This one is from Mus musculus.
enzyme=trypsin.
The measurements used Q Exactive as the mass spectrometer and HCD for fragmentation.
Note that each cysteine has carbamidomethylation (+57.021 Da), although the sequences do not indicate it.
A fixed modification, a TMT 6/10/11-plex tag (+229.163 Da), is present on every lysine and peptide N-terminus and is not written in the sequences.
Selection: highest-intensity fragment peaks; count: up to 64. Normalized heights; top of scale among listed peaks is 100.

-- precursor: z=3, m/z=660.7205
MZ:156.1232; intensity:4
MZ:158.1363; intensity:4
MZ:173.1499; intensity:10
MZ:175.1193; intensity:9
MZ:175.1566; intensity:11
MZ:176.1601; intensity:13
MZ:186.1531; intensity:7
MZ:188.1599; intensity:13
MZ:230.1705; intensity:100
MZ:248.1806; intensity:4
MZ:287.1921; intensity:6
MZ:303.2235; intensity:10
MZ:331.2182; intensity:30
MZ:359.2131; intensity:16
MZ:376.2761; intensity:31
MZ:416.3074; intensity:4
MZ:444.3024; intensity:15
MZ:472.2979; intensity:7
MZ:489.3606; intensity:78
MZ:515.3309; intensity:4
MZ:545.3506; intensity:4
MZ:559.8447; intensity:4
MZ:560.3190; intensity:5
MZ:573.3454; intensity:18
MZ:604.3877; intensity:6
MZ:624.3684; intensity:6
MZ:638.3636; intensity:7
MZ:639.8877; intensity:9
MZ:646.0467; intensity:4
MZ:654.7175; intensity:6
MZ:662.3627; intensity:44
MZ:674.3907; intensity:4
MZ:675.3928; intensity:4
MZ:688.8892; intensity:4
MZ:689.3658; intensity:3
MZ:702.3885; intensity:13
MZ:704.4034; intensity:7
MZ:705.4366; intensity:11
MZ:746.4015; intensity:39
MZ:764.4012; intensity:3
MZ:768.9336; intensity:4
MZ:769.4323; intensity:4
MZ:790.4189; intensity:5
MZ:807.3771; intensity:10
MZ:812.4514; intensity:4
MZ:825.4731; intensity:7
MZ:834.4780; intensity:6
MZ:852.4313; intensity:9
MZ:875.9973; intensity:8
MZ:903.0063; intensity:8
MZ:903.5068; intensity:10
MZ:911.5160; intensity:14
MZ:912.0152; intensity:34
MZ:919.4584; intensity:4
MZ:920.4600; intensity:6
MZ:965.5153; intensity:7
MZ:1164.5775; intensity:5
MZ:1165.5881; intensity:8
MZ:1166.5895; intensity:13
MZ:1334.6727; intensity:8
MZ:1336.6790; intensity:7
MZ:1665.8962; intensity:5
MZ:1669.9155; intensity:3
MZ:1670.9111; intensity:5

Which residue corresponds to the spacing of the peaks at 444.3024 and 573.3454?
Measured gap 129.0430 versus residue mass 129.0426: a match to glutamate (E).

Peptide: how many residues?
A total of 11 residues.

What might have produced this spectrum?
TLEESKETDIK
Match confidence: secure, 99%

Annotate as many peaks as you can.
{"376.28": "y1", "489.36": "y2", "604.39": "y3", "705.44": "y4", "834.48": "y5", "639.89": "y7 2+", "704.40": "y8 2+", "768.93": "y9 2+", "825.47": "y10 2+", "331.22": "b1", "444.30": "b2", "573.35": "b3", "702.39": "b4", "638.36": "b7 2+", "688.89": "b8 2+", "746.40": "b9 2+", "303.22": "a1", "416.31": "a2", "545.35": "a3", "674.39": "a4", "654.72": "parent-H2O 3+", "675.39": "SKET internal", "230.17": "cleaved tag", "769.43": "y9 2+ 13C"}

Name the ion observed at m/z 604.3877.
That peak, m/z 604.3877, is y3: the last 3 residues (DIK), charge 1+.

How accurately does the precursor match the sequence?
Against the calculated m/z of 660.7205, the error is +0.1 ppm.

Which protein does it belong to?
E3 ubiquitin-protein ligase HUWE1 (Huwe1, Q7TMY8), residues 1703 to 1713.

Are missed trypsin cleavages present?
The enzyme failed to cut after K6, giving a count of 1.